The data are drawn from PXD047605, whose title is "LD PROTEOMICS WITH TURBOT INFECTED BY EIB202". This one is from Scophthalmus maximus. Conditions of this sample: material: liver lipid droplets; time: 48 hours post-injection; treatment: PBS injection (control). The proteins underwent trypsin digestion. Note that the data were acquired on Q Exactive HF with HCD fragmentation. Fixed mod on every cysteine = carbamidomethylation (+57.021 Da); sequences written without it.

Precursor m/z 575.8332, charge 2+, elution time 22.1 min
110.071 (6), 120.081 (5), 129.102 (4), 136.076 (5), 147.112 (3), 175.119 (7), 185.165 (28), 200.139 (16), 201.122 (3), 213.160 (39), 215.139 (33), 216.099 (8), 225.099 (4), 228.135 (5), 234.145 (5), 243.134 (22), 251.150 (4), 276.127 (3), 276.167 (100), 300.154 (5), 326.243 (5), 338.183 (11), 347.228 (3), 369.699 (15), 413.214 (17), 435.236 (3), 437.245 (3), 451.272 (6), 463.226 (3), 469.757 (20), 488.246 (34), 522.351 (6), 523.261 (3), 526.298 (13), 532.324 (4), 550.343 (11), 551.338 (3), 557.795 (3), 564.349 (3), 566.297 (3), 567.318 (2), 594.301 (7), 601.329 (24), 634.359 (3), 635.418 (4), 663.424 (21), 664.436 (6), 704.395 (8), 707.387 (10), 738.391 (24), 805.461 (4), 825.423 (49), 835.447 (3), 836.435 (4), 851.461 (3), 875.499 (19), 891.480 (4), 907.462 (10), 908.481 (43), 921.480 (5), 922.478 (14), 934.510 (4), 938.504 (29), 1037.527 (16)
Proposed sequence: VLISHLPDTR [0.99]
PTMs: none
Formula: C51H87N15O15
Calculated mass: 1149.6506 Da
Intensity explained: 62%
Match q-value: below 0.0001
Observed mass: 1149.652 Da
Order not shown by the fragments: P7-D8
Interpreted peaks:
m/z 110.07: H immonium
m/z 175.12: y(1)
m/z 185.17: a(2)
m/z 201.12: int. IS
m/z 213.16: b(2)
m/z 225.10: int. SH
m/z 251.15: int. HL
m/z 276.17: y(2)
m/z 326.24: b(3)
m/z 338.18: int. ISH
m/z 369.70: y(6)²⁺
m/z 413.21: y(7)²⁺
m/z 435.24: int. SHLP
m/z 463.23: int. HLPD
m/z 469.76: y(8)²⁺
m/z 488.25: y(4)
m/z 526.30: y(9)²⁺
m/z 532.32: b(5)-H2O
m/z 567.32: precursor-NH3²⁺
m/z 601.33: y(5)
m/z 663.42: b(6)
m/z 738.39: y(6)
m/z 825.42: y(7)
m/z 875.50: b(8)
m/z 921.48: y(8)-NH3
m/z 938.50: y(8)